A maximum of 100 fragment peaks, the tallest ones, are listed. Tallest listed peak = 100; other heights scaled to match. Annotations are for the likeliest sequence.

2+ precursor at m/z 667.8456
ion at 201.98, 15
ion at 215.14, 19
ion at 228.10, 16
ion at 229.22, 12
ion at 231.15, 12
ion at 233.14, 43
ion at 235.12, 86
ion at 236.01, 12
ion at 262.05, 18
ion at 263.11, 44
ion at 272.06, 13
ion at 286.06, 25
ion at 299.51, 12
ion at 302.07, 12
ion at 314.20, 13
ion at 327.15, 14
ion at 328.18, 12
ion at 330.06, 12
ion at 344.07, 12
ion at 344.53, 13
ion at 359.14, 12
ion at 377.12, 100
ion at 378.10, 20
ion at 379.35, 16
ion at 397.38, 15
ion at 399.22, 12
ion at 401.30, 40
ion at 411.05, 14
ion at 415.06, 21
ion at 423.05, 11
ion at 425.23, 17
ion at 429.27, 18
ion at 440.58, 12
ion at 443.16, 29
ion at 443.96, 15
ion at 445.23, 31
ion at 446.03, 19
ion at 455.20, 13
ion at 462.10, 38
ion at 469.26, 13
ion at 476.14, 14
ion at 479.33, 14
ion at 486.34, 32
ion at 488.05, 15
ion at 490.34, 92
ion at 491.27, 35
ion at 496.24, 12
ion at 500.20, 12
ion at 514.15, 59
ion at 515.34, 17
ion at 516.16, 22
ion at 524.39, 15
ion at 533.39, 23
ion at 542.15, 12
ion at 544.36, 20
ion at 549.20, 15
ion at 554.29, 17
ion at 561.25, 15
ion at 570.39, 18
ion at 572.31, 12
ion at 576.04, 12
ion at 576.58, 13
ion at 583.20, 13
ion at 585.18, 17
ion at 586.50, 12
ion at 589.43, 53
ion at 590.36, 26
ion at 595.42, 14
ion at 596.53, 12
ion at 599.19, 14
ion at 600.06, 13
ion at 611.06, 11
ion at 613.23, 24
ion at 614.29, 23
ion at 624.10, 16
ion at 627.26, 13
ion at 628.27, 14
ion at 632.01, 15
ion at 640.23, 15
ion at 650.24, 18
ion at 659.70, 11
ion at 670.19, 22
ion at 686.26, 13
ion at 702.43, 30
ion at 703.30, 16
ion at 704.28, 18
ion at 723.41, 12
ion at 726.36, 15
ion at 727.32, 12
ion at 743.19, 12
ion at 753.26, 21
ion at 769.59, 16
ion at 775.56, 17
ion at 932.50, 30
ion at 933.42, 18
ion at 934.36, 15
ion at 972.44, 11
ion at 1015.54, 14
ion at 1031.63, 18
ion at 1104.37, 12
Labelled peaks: 233.14 is y2, 263.11 is b2, 377.12 is b3, 490.34 is b4, 589.43 is b5, 702.43 is b6, 932.50 is b8, 1031.63 is b9, 215.14 is y2-H2O, 359.14 is b3-H2O, 572.31 is b5-NH3, 235.12 is a2, 378.10 is b3 iso1, 491.27 is b4 iso1, 590.36 is b5 iso1, 703.30 is b6 iso1, 933.42 is b8 iso1
Match: DFNIVLDDVAIT (almost certain, 98%)
Modified residues: none
Monoisotopic mass: 1333.6765 Da
Bonds covered: 8 of 11
Organism: Arabidopsis thaliana
Measured neutral mass: 1333.677 Da
Termini: one end was not made by the enzyme
Order taken from the database: D1-F2, I11-T12

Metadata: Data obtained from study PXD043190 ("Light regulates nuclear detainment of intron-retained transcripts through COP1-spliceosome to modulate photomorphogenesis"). The biological source of the sample is Arabidopsis thaliana. Conditions of this sample: genotype: DCS6 overexpression (YFP tag); treatment: immunoprecipitation bait DCS6 (YFP tag). Enzyme: trypsin. Data were collected with HCD fragmentation on Orbitrap Fusion. Fragment masses are of low resolution, good to about 0.5 m/z.